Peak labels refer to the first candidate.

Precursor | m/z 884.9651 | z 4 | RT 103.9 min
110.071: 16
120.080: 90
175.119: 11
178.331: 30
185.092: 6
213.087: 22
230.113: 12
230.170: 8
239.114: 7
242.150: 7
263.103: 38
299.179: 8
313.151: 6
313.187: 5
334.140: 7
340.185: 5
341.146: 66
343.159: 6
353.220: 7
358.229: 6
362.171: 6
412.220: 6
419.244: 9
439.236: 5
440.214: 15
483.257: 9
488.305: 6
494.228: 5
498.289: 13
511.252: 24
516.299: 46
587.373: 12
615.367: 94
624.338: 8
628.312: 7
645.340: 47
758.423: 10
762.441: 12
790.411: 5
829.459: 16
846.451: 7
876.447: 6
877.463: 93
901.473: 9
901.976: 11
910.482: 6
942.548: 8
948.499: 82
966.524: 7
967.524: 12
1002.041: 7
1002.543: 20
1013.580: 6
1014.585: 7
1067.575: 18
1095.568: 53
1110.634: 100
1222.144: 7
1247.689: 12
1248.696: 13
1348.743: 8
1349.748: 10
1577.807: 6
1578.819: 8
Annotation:
175.119 → y1 +R
419.244 → y3 +LM
645.340 → y5 +PE
758.423 → y6 +I
829.459 → y7 +A
942.548 → y8 +L
1013.580 → y9 +A
1110.634 → y10 +P
1247.689 → y11 +H
1348.743 → y12 +T
1577.807 → y14 +ND
966.524 → y17(2+) +IQL
1002.041 → y18(2+) +A
358.229 → b2 +[+229.1629]-GA
516.299 → b4 +GT
615.367 → b5 +V
762.441 → b6 +F
877.463 → b7 +D
948.499 → b8 +A
1095.568 → b9 +F
628.312 → y5-NH3
901.473 → y16-NH3(2+)
498.289 → b4-H2O
488.305 → a4
587.373 → a5
1067.575 → a9
185.092 → int PD-CO
213.087 → int PD
230.113 → int AGT
239.114 → int TH
242.150 → int IQ
263.103 → int FD
313.187 → int AIQ
334.140 → int FDA
340.185 → int IPE
341.146 → int PDQ
343.159 → int DQV
353.220 → int PALA
362.171 → int VFD
440.214 → int PDQV
511.252 → int PDQVA
624.338 → int PDQVAI
110.071 → immonium H
120.080 → immonium F
230.170 → intact tag
901.976 → y16-NH3(2+) 13C
1014.585 → y9 13C
1248.696 → y11 13C
1349.748 → y12 13C
1578.819 → y14 13C
Assignment: [+229.1629]-GAGTVFDAFPDQVAIQLNDTHPALAIPELMR
Estimated confidence: 0.99
Modifications: a TMT 6/10/11-plex tag on the N-terminus; Elemental formula: C156[13C]4H251N40[15N]O47S; Explained intensity: 89%; Backbone bonds with an ion: 20 of 30; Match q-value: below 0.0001; Neutral mass: 3535.831 Da; Residues whose order the peaks leave open: G1-A2, G3-T4, P10-V13, I15-L17, N18-D19, P27-E28, L29-M30

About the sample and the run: Sample origin: Homo sapiens. Conditions of this sample: material: cultured cells. Peptides were produced with trypsin as the protease. The instrument in this experiment was Orbitrap Fusion Lumos; ions were fragmented by HCD.